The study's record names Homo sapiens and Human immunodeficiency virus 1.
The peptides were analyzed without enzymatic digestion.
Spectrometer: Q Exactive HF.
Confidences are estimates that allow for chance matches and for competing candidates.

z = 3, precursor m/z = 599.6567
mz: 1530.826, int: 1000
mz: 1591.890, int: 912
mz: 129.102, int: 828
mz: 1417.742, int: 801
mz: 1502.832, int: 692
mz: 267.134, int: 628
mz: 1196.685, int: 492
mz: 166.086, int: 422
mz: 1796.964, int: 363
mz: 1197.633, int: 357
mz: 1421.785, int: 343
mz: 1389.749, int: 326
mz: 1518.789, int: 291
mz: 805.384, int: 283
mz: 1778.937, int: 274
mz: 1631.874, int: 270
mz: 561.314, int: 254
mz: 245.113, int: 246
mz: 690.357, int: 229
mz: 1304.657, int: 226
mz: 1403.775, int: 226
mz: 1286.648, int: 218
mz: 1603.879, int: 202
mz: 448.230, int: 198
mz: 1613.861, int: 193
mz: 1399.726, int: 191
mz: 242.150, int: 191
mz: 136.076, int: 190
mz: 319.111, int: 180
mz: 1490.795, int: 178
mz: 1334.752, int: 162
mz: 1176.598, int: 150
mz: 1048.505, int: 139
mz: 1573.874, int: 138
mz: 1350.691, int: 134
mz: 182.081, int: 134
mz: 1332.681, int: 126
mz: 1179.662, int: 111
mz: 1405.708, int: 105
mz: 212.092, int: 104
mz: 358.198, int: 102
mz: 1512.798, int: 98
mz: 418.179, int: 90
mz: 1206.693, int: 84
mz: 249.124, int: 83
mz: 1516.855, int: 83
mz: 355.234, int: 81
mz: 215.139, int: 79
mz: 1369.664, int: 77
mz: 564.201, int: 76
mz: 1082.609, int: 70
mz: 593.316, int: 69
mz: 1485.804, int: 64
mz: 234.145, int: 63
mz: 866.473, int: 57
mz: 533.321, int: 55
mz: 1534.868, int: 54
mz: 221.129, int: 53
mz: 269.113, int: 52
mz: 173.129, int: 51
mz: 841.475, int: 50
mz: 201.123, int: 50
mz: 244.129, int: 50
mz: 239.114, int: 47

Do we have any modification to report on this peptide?
No, nothing to report.

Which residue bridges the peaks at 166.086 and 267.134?
gap=101.048; residue=threonine (T); residue mass=101.048

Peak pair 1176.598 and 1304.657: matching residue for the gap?
The interval measures 128.059 and matches glutamine (Q), residue mass 128.059.

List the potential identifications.
RSFGIEDKDKQIITF
Estimated confidence: very strong
Runners-up: nothing close

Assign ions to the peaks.
m/z 166.09: y1 +F
m/z 267.13: y2 +T
m/z 448.23: b4
m/z 561.31: b5 +I
m/z 690.36: b6 +E
m/z 805.38: b7 +D
m/z 1048.51: b9 +KD
m/z 1176.60: b10 +K
m/z 1304.66: b11 +Q
m/z 1417.74: b12 +I
m/z 1530.83: b13 +I
m/z 1631.87: b14 +T
m/z 249.12: y2-H2O
m/z 1286.65: b11-H2O
m/z 1399.73: b12-H2O
m/z 1613.86: b14-H2O
m/z 533.32: a5
m/z 1389.75: a12
m/z 1502.83: a13
m/z 1603.88: a14
m/z 1796.96: precursor
m/z 215.14: int IT
m/z 242.15: int QI
m/z 244.13: int DK
m/z 355.23: int QII

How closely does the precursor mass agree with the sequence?
m/z calculated: 599.6562. Resulting error: +0.8 ppm.

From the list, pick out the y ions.
y1 and y2.

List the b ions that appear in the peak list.
b4, b5, b6, b7, b9, b10, b11, b12, b13 and b14.

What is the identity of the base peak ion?
m/z 1530.826, ion b13, the first 13 residues (RSFGIEDKDKQII), charge 1+.